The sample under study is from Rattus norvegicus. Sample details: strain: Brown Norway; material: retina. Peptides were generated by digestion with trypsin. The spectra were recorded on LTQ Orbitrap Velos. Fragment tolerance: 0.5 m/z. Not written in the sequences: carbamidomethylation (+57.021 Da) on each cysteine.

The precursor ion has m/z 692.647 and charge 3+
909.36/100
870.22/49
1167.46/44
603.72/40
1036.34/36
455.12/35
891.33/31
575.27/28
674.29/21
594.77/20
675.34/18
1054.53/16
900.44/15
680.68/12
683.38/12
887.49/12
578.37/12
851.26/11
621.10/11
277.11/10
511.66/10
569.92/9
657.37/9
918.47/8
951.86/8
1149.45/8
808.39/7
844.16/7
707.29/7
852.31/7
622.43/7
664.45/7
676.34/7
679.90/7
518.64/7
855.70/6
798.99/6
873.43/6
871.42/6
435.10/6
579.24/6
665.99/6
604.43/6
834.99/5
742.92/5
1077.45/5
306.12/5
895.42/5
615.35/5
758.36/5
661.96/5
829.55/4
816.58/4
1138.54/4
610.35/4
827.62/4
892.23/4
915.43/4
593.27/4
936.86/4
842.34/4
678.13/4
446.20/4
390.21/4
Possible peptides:
  FELSDDYPSLPSM[+15.9949]GWTSK 90%
Calculated mass: 2074.9194 Da; Explained intensity: 59%; Source protein: Beta-crystallin A2 (Cryba2, F7ET28); Residues: 121-138; Organism: Rattus norvegicus
Fragment ions:
b2: 277.11
b3: 390.21
y8(2+): 455.12
y9(2+): 511.66
b10-H2O(2+) or b5-NH3: 575.27
y5: 578.37
y5 isotope: 579.24
y11-H2O(2+): 594.77
y11(2+): 603.72
y13(2+): 742.92
b7: 870.22
y8-H2O or y16-H2O(2+): 891.33
y16(2+): 900.44
y8: 909.36
b9-H2O: 1036.34
b9: 1054.53
b10-H2O: 1149.45
b10: 1167.46